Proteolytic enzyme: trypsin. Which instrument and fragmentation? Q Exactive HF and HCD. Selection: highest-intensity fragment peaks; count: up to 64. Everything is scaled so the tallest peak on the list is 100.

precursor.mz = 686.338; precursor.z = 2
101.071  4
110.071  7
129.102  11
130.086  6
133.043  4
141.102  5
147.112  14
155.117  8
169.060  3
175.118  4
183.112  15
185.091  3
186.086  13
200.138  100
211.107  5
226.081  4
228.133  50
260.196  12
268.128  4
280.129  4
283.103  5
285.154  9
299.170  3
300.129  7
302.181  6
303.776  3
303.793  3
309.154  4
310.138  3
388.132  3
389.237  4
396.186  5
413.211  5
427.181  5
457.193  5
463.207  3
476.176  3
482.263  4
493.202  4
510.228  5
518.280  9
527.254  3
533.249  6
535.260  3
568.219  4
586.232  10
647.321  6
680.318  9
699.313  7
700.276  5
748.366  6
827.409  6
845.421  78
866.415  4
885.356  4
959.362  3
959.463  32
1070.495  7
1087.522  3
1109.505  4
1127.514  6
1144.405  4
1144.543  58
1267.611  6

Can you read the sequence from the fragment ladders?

The neutral mass calculated from the precursor m/z 686.338 and charge 2+ is 1370.661 Da.

Stepping through the y ions from the C-terminus, beginning from water plus a proton (19.018):
y1 147.112: +128.094 = K
y2 260.196: +113.084 = L/I
y3 389.237: +129.041 = E
y4 518.280: +129.043 = E
y5 647.321: +129.041 = E
y6 748.366: +101.045 = T
y7 845.421: +97.055 = P
y8 959.463: +114.042 = N
y9 1087.522: +128.059 = Q
y10 1144.543: +57.021 = G
Gap from the last y ion to MH+: 227.13 = a mass that would fit A + R, or L/I + N, or Q + V

The b series is read from the N-terminus and starts from a proton (1.007):
b2 228.133: +227.126 = a mass that would fit A + R, or L/I + N, or Q + V
b3 285.154: +57.021 = G
b4 413.211: +128.057 = Q
b5 527.254: +114.043 = N

Together the steps give [gap 227.126]GQNPTEEELK, with each open stretch written as its mass. Leu and Ile weigh the same, so both are written L.

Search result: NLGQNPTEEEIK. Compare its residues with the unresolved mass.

- NL: calculated 227.127, observed 227.126
The whole peptide comes to 1370.668 Da, against 1370.661 measured.

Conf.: 0.99
Labelled peaks:
101.071,Imm-Q
129.102,y1-H2O
130.086,y1-NH3
147.112,y1
186.086,int. GQ
200.138,a2
211.107,b2-NH3
228.133,b2
260.196,y2
268.128,b3-NH3
285.154,b3
299.170,int. LGQ
300.129,int. GQN
388.132,int. EEE
389.237,y3
396.186,b4-NH3
413.211,b4
457.193,int. PTEE
510.228,b5-NH3
518.280,y4
527.254,b5
535.260,y9-H2O²⁺
586.232,int. PTEEE
647.321,y5
699.313,int. PTEEEI
748.366,y6
827.409,y7-H2O
845.421,y7
959.463,y8
1070.495,y9-NH3
1087.522,y9
1127.514,y10-NH3
1144.543,y10